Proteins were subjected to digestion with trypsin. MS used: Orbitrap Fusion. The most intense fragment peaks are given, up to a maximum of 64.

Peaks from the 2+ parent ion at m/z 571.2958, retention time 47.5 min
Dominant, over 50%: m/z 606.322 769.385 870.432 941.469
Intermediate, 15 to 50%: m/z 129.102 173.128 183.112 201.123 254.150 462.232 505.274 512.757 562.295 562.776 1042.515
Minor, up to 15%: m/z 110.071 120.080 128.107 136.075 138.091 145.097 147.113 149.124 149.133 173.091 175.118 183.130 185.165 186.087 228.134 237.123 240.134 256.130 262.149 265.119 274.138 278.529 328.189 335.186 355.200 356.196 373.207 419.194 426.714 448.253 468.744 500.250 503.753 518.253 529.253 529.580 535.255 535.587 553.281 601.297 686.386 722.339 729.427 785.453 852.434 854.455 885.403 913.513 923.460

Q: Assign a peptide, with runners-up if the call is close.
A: VTATYTGSVSR (confident)

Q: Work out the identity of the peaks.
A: y1 at 175.118, y2 at 262.149, y4 at 448.253, y5 at 505.274, y6 at 606.322, y7 at 769.385, y8 at 870.432, y9 at 941.469, y10 at 1042.515, b2 at 201.123, b4 at 373.207, y8-H2O²⁺ at 426.714, y9-H2O at 923.460, y9-H2O²⁺ at 462.232, y10-H2O²⁺ at 512.757, b2-H2O at 183.112, b3-H2O at 254.150, b4-H2O at 355.200, a2 at 173.128, parent-H2O²⁺ at 562.295, parent-NH3²⁺ at 562.776, internal-TA-CO at 145.097, internal-TA at 173.091, internal-TY-CO at 237.123, internal-TAT-H2O at 256.130, internal-TY at 265.119, internal-TAT at 274.138, immonium Y at 136.075

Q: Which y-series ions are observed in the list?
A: y1, y2, y4, y5, y6, y7, y8, y9 and y10.

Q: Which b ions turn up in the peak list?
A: b2 and b4.

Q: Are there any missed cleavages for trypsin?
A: No missed cleavages.